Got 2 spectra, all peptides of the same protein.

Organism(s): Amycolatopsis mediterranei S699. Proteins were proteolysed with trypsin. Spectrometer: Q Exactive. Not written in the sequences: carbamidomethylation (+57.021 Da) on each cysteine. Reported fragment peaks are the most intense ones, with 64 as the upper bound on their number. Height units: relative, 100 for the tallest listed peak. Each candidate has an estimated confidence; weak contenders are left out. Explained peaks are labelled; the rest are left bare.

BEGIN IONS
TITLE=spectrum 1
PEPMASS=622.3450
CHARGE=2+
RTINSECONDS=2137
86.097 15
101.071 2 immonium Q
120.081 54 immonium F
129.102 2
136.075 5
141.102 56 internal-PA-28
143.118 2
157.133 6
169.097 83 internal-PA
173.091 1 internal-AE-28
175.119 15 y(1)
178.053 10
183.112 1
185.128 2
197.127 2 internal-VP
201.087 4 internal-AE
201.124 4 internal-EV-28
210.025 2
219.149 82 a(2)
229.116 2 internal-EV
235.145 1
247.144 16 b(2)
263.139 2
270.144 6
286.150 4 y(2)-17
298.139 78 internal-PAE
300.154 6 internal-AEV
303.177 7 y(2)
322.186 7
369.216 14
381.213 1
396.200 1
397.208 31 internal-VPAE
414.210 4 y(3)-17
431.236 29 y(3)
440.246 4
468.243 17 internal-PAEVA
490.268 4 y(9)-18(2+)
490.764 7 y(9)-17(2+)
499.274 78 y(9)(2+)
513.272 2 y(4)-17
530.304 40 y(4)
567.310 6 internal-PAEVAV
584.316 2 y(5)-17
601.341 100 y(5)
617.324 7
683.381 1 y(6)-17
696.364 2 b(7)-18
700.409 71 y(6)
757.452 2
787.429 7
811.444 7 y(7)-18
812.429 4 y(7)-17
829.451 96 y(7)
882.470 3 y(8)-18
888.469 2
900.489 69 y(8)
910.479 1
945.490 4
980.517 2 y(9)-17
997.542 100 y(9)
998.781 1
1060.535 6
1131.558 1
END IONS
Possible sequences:
1. FVPAEVAVQQR (confident)

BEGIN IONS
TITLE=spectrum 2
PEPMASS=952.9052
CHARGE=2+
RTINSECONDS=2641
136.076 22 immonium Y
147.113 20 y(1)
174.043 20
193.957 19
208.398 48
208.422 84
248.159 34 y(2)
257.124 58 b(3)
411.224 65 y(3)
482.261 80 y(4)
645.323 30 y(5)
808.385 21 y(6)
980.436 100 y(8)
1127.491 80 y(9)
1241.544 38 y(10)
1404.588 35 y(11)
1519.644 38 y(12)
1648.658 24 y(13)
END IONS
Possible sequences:
1. AGQEDYNFGDYYAYTK (confident)

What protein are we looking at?
Cytochrome bc1 complex Rieske iron-sulfur subunit (RAM_11215, A0A9R0NU92).

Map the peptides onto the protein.
FVPAEVAVQQR (122-132), AGQEDYNFGDYYAYTK (296-311).

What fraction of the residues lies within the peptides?
Out of 388 residues, 27; that is 7%.